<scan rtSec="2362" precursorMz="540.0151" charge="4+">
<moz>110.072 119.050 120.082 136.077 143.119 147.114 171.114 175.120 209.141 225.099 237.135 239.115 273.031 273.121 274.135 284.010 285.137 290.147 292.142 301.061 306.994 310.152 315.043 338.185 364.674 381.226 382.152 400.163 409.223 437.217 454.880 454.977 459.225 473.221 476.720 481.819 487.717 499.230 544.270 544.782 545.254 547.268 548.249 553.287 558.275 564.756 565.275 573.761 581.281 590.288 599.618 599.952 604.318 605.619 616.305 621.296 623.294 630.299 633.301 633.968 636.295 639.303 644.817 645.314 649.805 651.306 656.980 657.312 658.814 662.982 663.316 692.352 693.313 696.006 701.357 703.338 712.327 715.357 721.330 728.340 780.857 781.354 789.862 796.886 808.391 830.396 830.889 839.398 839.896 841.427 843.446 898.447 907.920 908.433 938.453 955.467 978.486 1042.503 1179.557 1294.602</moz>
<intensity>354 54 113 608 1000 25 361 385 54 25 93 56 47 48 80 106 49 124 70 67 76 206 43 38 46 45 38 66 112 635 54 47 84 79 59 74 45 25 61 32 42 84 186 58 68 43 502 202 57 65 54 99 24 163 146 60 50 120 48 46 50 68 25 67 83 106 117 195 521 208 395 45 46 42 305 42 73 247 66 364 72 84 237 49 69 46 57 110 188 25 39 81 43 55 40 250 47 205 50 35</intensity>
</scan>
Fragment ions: imm. H 110.072 | imm. F 120.082 | imm. Y 136.077 | a2 143.119 | b2 171.114 | y1 175.120 | int. HV-28 209.141 | int. HS 225.099 | int. HV 237.135 | int. TH 239.115 | y2-17 273.121 | y4-18^2 274.135 | int. HF 285.137 | y2 290.147 | int. ATH-18 292.142 | int. ATH 310.152 | int. THV 338.185 | y5^2 364.674 | int. HFD 400.163 | int. VATH 409.223 | y3 437.217 | int. VHFD 499.230 | y4-18 547.268 | y4-17 548.249 | b10^2 558.275 | y4 565.275 | y10-18^2 581.281 | y10^2 590.288 | y15^3 605.619 | b12-18^2 621.296 | b12^2 630.299 | y16^3 639.303 | b13-18^2 649.805 | b13^2 658.814 | y17^3 662.982 | y17^3 M+1 663.316 | y18^3 696.006 | y12-18^2 712.327 | b14^2 715.357 | y12^2 721.330 | y5 728.340 | y13-18^2 780.857 | y13-17^2 781.354 | y13^2 789.862 | b15^2 796.886 | y14-18^2 830.396 | y14-17^2 830.889 | y14^2 839.398 | y14^2 M+1 839.896 | y6 841.427 | y7 898.447 | y15^2 907.920 | y8 955.467 | b9 978.486 | y9 1042.503 | y10 1179.557
Rank 1: AVATHVHFDHSGGLYQFDR
Confidence in the match: very high, 99%
Competing matches: none close
PTMs: none | Molecular formula: C97H137N29O28 | Calculated mass: 2156.0188 Da | Precursor error: +5.8 ppm | Cleavages seen: 17 of 18 | Source protein: Acyl-coenzyme A thioesterase MBLAC2 (MBLAC2, Q68D91) | Order not shown by the fragments: F8-D9

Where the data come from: Sample from Homo sapiens. These are HCD spectra.